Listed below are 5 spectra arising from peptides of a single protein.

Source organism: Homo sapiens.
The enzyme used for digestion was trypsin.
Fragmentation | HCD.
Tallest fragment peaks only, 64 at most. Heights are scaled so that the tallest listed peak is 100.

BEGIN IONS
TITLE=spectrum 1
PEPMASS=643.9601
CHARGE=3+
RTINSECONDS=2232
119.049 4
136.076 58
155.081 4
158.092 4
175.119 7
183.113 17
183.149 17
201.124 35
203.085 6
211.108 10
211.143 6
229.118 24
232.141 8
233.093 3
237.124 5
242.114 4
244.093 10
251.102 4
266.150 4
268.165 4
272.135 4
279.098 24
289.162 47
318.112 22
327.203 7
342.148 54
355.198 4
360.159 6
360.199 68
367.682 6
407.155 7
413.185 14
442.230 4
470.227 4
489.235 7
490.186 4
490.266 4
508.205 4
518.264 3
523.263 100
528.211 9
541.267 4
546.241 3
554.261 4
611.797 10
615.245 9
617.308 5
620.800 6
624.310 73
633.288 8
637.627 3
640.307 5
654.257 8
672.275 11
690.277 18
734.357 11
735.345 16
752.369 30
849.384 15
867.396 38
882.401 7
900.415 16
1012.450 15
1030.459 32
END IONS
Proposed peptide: Q(+0.98)VMADSGPIYDQTYAGGR 99%
Labelled peaks:
  136.076 imm Y
  155.081 internal-GP
  158.092 y1-NH3
  175.119 y1
  183.149 internal-PI-CO
  201.124 a2
  203.085 internal-MA
  211.108 b2-H2O
  211.143 internal-PI
  229.118 b2
  232.141 y2
  242.114 internal-SGP
  244.093 internal-DQ
  251.102 internal-YD-CO
  268.165 internal-GPI
  272.135 y3-NH3
  279.098 internal-YD
  289.162 y3
  318.112 internal-MAD
  342.148 b3-H2O
  355.198 internal-SGPI
  360.159 b3
  360.199 y4
  367.682 y7-H2O++
  407.155 internal-YDQ
  413.185 b4-H2O
  489.235 internal-PIYD
  508.205 internal-YDQT
  523.263 y5
  528.211 b5-H2O
  611.797 y11-H2O++
  615.245 b6-H2O
  620.800 y11++
  624.310 y6
  640.307 y12-H2O++
  690.277 b7
  734.357 y7-H2O
  735.345 y7-NH3
  752.369 y7
  849.384 y8-H2O
  867.396 y8
  882.401 b9-H2O
  900.415 b9
  1012.450 y9-H2O
  1030.459 y9

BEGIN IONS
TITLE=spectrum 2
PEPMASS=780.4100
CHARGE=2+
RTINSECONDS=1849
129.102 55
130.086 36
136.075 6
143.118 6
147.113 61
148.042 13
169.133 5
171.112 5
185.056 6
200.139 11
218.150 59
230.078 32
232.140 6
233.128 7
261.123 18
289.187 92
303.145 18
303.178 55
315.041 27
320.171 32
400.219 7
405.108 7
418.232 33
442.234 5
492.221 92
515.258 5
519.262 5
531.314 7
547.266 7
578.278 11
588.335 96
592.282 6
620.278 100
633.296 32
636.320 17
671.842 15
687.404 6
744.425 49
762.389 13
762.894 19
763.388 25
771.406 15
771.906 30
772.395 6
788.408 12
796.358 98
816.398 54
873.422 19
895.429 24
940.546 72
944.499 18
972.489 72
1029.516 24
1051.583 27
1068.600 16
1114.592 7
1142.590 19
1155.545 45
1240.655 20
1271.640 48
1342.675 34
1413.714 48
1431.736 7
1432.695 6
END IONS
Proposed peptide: YRGN(+0.98)QPVGVGLEAAK 99%
Labelled peaks:
  129.102 y1-H2O
  130.086 y1-NH3
  136.075 imm Y
  143.118 internal-GL-CO
  147.113 y1
  171.112 internal-GL
  200.139 y2-H2O
  218.150 y2
  289.187 y3
  303.145 b2-NH3
  320.171 b2
  400.219 y4-H2O
  418.232 y4
  492.221 b4
  515.258 b10++
  531.314 y5
  588.335 y6
  592.282 a5
  620.278 b5
  636.320 b12++
  671.842 b13++
  687.404 y7
  744.425 y8
  771.406 precursor-H2O++
  771.906 precursor-NH3++
  788.408 a7
  816.398 b7
  873.422 b8
  940.546 y10
  944.499 a9
  972.489 b9
  1029.516 b10
  1051.583 y11-NH3
  1068.600 y11
  1142.590 b11
  1240.655 y13
  1271.640 b12
  1342.675 b13
  1413.714 b14

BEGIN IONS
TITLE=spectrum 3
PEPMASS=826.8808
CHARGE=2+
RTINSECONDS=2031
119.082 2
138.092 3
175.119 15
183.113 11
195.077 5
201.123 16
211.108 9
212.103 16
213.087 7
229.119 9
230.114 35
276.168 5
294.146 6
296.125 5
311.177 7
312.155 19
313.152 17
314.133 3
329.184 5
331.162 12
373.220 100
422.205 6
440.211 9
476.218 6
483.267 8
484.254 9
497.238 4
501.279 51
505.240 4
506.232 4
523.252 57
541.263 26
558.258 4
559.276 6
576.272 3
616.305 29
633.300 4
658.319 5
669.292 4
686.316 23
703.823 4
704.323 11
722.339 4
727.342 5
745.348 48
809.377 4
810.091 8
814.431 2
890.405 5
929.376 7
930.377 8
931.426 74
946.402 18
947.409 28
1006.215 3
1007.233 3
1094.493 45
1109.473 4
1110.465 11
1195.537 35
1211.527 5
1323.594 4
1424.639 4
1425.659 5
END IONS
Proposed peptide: Q(+0.98)VTQTYWEDQPTR 99%
Labelled peaks:
  175.119 y1
  201.123 a2
  211.108 b2-H2O
  212.103 internal-TQ-H2O
  229.119 b2
  230.114 internal-TQ
  276.168 y2
  312.155 b3-H2O
  313.152 internal-TQT-H2O
  329.184 internal-VTQ
  331.162 internal-TQT
  373.220 y3
  440.211 b4-H2O
  483.267 y4-H2O
  484.254 y4-NH3
  501.279 y4
  541.263 b5-H2O
  559.276 b5
  616.305 y5
  703.823 y11-H2O++
  704.323 b6-H2O
  722.339 b6
  727.342 y6-H2O
  745.348 y6
  890.405 b7-H2O
  931.426 y7
  1094.493 y8
  1195.537 y9
  1323.594 y10
  1424.639 y11

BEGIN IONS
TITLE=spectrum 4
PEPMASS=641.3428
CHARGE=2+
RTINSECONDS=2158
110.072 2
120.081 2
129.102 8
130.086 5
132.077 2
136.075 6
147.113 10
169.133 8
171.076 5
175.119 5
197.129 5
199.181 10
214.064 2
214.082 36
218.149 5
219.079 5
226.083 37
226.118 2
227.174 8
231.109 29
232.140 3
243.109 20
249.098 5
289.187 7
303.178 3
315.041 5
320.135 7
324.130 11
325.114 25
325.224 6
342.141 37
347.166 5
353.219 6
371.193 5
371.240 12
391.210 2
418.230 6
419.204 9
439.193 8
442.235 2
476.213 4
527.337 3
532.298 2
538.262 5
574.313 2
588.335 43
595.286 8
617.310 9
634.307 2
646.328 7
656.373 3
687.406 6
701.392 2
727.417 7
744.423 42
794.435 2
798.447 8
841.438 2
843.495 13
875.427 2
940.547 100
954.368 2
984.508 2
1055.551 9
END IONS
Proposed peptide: (+42.01)-GNQPVGVGLEAAK 99%
Labelled peaks:
  129.102 y1-H2O
  130.086 y1-NH3
  147.113 y1
  169.133 internal-PV-CO
  197.129 internal-PV
  214.082 b2
  218.149 y2
  226.118 internal-QP
  243.109 internal-NQ
  289.187 y3
  324.130 b3-H2O
  325.114 b3-NH3
  342.141 b3
  353.219 internal-PVGV
  371.193 internal-GLEA
  418.230 y4
  439.193 b4
  538.262 b5
  588.335 y6
  595.286 b6
  687.406 y7
  744.423 y8
  843.495 y9
  940.547 y10

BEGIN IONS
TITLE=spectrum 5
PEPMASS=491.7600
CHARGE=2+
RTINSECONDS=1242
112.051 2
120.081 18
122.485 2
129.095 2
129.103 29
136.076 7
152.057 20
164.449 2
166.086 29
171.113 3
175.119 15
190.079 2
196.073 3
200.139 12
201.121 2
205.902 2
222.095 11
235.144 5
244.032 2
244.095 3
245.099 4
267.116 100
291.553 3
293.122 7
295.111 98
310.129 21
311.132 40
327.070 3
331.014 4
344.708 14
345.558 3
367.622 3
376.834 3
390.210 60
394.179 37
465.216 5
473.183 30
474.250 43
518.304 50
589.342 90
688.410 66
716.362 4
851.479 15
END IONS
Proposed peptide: MYVAKGSAR 99%
Labelled peaks:
  136.076 imm Y
  171.113 internal-VA
  175.119 y1
  200.139 internal-AK
  267.116 a2
  295.111 b2
  344.708 y7++
  390.210 y4
  394.179 b3
  465.216 b4
  518.304 y5
  589.342 y6
  688.410 y7
  851.479 y8

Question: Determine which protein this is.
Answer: Thrombospondin-2 (THBS2, P35442).

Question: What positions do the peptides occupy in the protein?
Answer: MYVAKGSAR (190-198), YRGNQPVGVGLEAAK (626-640), GNQPVGVGLEAAK (628-640), QVTQTYWEDQPTR (1044-1056), QVMADSGPIYDQTYAGGR (1132-1149).

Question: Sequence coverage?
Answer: 55 of its 1172 residues (5%).